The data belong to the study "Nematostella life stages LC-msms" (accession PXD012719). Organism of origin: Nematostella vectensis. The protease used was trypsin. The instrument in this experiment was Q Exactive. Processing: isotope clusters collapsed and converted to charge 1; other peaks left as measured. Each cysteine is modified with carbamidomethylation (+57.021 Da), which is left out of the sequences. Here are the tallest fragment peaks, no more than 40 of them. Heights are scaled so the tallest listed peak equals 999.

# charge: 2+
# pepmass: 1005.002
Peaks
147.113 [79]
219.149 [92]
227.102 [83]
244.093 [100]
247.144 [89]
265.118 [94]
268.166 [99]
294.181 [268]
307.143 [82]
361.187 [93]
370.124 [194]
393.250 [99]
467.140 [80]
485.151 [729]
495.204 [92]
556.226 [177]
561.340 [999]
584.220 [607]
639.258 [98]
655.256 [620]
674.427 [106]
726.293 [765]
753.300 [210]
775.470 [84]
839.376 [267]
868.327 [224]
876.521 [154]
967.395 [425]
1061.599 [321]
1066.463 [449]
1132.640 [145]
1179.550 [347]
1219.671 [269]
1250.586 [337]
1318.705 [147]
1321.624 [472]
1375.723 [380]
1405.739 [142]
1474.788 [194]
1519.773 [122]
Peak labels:
- 147.113: y(1)
- 294.181: y(2)
- 393.250: y(3)
- 561.340: y(5)
- 674.427: y(6)
- 775.470: y(7)
- 876.521: y(8)
- 1061.599: y(10)
- 1132.640: y(11)
- 1219.671: y(12)
- 1405.739: y(14)
- 1519.773: y(15)
- 247.144: b(2)
- 361.187: b(3)
- 219.149: a(2)
- 268.166: internal PAV
Top hit: VFNENGESAGQTTLPAVFK, probability 0.99
Modified residues: none
Theoretical neutral mass: 2007.9902 Da
Taxon: Nematostella vectensis
Neutral mass: 2007.989 Da
Stretches of unproven order: V1-F2, G6-E7, G10-Q11, P15-A16